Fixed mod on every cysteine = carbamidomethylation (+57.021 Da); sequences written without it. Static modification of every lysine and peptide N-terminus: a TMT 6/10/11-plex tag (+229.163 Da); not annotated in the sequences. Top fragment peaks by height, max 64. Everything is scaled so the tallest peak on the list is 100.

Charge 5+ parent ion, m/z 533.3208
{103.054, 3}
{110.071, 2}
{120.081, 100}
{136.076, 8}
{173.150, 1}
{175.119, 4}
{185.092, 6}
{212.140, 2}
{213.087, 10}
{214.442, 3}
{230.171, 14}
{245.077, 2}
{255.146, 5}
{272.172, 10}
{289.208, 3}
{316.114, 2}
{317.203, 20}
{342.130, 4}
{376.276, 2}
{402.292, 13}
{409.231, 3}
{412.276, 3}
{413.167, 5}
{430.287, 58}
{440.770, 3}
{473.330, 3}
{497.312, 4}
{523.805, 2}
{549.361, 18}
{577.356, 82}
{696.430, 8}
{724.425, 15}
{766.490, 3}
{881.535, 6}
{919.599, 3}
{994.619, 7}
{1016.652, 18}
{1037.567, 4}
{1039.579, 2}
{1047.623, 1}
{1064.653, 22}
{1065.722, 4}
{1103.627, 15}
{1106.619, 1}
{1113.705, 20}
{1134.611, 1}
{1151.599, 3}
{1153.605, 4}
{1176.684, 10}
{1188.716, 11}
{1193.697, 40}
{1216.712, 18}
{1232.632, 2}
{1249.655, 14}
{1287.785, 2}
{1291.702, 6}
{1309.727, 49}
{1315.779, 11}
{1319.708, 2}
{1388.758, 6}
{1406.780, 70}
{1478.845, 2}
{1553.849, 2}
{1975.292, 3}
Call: SGKWEGLVYAPPGKEK
Confidence: very high, 99%
Next best: n/a
Molecular formula: C113[13C]16H204N24[15N]4O31 | Bond coverage: 10 of 15 | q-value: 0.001
Marked peaks:
376.276 y1 +K
919.599 y4 +GKE
1016.652 y5 +P
1113.705 y6 +P
317.203 b1 +S
523.805 b5^2
1103.627 b6 +G
1216.712 b7 +L
1315.779 b8 +V
1478.845 b9 +Y
289.208 a1
1188.716 a7
1287.785 a8
136.076 imm Y
230.171 cleaved tag

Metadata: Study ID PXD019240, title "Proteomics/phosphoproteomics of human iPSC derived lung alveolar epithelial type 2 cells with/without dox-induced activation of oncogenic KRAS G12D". The biological source of the sample is Homo sapiens. Sample conditions: strain: iPSC line with NKX2-1 GFP and SFTPC tdTomato reporters; material: iPSC-derived alveolar epithelial type 2 cells; genotype: doxycycline-inducible KRAS G12D in AAVS1; extract: whole proteome; tmt mix: doxycycline vs vehicle. Digest: trypsin. MS/MS acquired on Q Exactive HF-X. Multiply charged fragments may be listed at their singly charged m/z, since the data were charge-deconvoluted.